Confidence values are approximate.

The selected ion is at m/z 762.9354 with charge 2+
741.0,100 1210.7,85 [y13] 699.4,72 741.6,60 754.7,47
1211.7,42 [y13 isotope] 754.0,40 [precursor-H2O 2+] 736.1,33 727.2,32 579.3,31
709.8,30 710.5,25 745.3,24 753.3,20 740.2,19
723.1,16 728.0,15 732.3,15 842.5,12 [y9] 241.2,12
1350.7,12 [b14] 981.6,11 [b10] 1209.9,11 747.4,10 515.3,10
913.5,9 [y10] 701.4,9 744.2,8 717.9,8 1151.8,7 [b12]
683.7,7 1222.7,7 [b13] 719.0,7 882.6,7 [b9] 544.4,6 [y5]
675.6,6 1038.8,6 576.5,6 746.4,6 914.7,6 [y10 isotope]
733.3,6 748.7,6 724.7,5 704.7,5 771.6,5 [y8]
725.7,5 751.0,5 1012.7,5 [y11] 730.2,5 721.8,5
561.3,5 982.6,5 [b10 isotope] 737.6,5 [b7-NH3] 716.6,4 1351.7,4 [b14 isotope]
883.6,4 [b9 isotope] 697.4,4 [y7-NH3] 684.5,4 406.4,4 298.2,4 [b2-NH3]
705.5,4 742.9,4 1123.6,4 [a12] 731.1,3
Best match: [Carbamidomethyl]-TRPTVAAGAVGLAQR
Match confidence: tentative

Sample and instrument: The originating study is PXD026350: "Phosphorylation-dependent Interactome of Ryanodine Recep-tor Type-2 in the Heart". The sample was prepared from Mus musculus. The sample: material: heart ventricle lysate; treatment: no antibody (beads only). Peptides were generated by digestion with trypsin. The instrument in this experiment was LTQ Orbitrap Discovery; ions were fragmented by CID. Fragment tolerance: 0.5 m/z.